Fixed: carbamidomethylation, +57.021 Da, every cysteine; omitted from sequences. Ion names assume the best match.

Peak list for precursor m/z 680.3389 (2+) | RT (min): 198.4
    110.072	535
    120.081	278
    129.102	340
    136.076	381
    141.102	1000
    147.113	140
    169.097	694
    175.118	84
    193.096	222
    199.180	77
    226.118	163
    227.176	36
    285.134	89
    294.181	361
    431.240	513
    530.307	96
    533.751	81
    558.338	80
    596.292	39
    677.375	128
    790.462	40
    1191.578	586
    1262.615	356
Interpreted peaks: y1 147.11, y2 294.18, y3 431.24, y4 530.31, y5 677.38, y6 790.46, y11 1191.58, y11^2+ 596.29, y12 1262.62, b2 169.10, b3 226.12, b11^2+ 533.75, y1-18 129.10, a2 141.10, int(HF) 285.13, immonium H 110.07, immonium F 120.08
Candidate: PAGGGDDLFVHFK (confident)
Elemental formula: C63H90N16O18 | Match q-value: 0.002 | From protein: Nucleic acid cold-shock chaperone (cspA-II, Q88K29) | Location: 23-35 | Organism: Pseudomonas putida

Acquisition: Biological source: Pseudomonas putida KT2440. Sample conditions: strain: PaW85 (KT2440 isogenic); material: whole cells; genotype: truA deletion; medium: M9 glucose + casamino acids; time: mid-log phase. Protease used: trypsin. These spectra were measured on LTQ Orbitrap XL.